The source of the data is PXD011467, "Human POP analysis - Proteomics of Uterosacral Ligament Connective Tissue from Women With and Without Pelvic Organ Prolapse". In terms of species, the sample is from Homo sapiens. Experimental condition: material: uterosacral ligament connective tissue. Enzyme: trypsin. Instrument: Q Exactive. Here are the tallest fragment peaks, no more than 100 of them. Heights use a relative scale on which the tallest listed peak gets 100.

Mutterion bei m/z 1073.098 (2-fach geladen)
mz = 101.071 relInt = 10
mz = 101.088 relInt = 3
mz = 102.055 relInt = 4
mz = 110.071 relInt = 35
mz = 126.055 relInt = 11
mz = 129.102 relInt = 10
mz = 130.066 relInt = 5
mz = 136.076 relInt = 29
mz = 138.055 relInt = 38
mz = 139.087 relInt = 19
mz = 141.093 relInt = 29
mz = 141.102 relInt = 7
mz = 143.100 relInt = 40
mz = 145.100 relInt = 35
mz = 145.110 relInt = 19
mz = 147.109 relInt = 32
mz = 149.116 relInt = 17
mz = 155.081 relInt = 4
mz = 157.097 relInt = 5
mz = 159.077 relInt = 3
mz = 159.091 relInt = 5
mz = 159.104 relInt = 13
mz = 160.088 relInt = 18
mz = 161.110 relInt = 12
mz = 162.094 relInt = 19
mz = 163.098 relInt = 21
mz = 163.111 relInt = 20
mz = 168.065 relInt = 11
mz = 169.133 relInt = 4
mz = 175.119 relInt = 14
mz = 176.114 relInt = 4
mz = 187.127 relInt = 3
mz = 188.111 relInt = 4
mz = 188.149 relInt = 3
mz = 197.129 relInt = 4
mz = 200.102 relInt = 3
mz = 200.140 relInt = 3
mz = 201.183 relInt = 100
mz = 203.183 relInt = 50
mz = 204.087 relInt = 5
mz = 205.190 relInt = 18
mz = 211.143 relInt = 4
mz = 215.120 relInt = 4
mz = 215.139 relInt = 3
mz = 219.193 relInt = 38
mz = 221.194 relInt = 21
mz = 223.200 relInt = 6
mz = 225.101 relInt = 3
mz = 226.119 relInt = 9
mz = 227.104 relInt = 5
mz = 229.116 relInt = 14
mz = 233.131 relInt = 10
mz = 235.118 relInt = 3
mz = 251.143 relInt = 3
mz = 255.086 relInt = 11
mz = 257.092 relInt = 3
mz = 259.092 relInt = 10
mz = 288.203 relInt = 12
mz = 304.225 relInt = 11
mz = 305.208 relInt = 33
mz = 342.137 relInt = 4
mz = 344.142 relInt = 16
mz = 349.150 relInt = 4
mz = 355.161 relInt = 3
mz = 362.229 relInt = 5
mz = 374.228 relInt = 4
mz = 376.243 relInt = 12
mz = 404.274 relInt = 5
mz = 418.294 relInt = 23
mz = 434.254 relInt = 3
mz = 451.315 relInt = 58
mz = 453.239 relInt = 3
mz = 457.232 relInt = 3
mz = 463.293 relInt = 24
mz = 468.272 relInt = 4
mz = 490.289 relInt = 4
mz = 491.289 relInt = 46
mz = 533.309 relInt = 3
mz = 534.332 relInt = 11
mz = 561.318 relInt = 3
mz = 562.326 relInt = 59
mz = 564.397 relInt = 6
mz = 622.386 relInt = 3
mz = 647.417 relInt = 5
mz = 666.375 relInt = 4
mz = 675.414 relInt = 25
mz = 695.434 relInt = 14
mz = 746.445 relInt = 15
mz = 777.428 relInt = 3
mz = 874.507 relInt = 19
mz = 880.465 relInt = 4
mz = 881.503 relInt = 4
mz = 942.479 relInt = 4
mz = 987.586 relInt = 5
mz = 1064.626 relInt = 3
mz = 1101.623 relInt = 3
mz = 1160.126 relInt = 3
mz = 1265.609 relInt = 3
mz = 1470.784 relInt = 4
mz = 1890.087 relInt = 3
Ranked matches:
1) (itraq8)-WAIAQLNYADMLK(itraq8) (99%)
Modified residues: an iTRAQ 8-plex tag on the N-terminus and an iTRAQ 8-plex tag on K13; Molecular formula: C85[13C]14H157N23[15N]2O25S; Explained intensity: 29%; Bonds covered: 11 of 12; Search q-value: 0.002; Source protein: Cytoplasmic dynein 1 heavy chain 1 (DYNC1H1, Q14204); Residues: 3395-3407; Taxon: Homo sapiens; Precursor neutral mass: 2144.181 Da; Residues the ladder does not order: A9-D10
Identified fragments:
| m/z | ion |
|---|---|
| 451.315 | y1 |
| 564.397 | y2 |
| 695.434 | y3 |
| 881.503 | y5 |
| 1470.784 | y10 |
| 491.289 | b1 |
| 562.326 | b2 |
| 675.414 | b3 |
| 746.445 | b4 |
| 874.507 | b5 |
| 987.586 | b6 |
| 1101.623 | b7 |
| 463.293 | a1 |
| 534.332 | a2 |
| 647.417 | a3 |
| 349.150 | internal NYA |
| 101.071 | imm Q |
| 136.076 | imm Y |
| 159.091 | imm W |
| 305.208 | whole tag |